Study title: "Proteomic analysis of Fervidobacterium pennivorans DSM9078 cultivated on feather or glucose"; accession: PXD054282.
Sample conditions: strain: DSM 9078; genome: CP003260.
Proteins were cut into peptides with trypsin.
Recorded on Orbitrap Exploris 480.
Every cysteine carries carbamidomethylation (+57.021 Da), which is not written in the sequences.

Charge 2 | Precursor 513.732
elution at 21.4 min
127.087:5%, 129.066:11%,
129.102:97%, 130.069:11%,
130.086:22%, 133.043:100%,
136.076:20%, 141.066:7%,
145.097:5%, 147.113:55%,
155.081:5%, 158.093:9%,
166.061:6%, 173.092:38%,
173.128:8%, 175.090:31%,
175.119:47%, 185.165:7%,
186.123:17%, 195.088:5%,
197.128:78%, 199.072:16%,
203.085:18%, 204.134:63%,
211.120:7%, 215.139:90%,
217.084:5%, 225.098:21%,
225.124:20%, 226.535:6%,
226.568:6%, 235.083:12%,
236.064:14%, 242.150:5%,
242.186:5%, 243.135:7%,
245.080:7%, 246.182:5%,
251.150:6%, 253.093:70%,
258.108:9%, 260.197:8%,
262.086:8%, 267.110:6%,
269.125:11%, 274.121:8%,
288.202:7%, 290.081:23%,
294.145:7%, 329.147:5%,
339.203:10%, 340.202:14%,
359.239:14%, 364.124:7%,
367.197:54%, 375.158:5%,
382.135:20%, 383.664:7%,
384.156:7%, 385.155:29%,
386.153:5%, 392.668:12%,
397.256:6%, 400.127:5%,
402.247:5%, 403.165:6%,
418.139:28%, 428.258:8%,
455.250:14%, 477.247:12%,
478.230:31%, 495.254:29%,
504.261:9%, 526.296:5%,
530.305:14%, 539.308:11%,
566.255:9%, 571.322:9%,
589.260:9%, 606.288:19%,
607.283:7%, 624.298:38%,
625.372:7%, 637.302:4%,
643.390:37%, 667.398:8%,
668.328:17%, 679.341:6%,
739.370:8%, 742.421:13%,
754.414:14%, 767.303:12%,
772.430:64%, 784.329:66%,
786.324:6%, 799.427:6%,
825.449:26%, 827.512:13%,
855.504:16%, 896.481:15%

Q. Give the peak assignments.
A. 147.113 (y1), 204.134 (y2), 367.197 (y3), 495.254 (y4), 624.298 (y5), 784.329 (y6), 392.668 (y6^2), 243.135 (b2), 403.165 (b3), 129.102 (y1-18), 130.086 (y1-17), 186.123 (y2-18), 477.247 (y4-18), 478.230 (y4-17), 606.288 (y5-18), 767.303 (y6-17), 383.664 (y6-18^2), 384.156 (y6-17^2), 225.124 (b2-18), 385.155 (b3-18), 215.139 (a2), 400.127 (int CEQ-18), 418.139 (int CEQ), 133.043 (Imm-C(cam)), 136.076 (Imm-Y)

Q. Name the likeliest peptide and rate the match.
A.
* ELCEQYGK [0.99]
Likely co-fragmented peptide: DHELQNIR/2 at m/z 512.76, with 175.119 (y1), 253.093 (b2), 288.202 (y2), 382.135 (b3), 402.247 (y3), 530.305 (y4), 643.390 (y5), 772.430 (y6)